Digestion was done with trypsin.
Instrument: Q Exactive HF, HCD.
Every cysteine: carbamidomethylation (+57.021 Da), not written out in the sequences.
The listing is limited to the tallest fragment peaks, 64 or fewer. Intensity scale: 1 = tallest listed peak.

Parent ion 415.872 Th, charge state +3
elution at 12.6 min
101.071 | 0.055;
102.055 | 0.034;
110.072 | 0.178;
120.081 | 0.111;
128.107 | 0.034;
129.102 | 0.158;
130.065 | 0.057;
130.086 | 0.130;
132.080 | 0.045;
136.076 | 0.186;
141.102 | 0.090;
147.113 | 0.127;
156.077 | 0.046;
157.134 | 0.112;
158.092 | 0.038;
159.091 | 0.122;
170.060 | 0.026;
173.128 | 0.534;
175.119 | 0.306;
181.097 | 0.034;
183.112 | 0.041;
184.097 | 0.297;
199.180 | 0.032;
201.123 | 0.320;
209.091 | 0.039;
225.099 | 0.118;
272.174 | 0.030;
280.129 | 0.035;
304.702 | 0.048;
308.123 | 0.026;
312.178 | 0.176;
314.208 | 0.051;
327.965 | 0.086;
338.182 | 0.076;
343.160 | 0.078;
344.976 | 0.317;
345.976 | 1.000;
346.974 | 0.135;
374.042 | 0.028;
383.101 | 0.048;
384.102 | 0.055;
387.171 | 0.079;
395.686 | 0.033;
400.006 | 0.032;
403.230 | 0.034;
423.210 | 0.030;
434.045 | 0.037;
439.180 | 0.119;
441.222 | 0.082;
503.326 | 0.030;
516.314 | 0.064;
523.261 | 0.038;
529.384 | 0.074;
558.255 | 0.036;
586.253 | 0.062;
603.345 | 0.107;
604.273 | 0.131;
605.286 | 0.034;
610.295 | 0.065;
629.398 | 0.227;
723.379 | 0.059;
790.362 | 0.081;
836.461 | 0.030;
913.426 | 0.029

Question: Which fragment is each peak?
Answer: 102.055 immonium E | 110.072 immonium H | 136.076 immonium Y | 158.092 y1-NH3 | 159.091 immonium W | 175.119 y1 | 312.178 y2 | 343.160 b2 | 387.171 y5-NH3^2+ | 395.686 y5^2+ | 423.210 y3-H2O | 441.222 y3 | 790.362 y5

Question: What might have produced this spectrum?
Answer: NK(+100.02)IWYEHR (very high)

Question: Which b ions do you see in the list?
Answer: b2.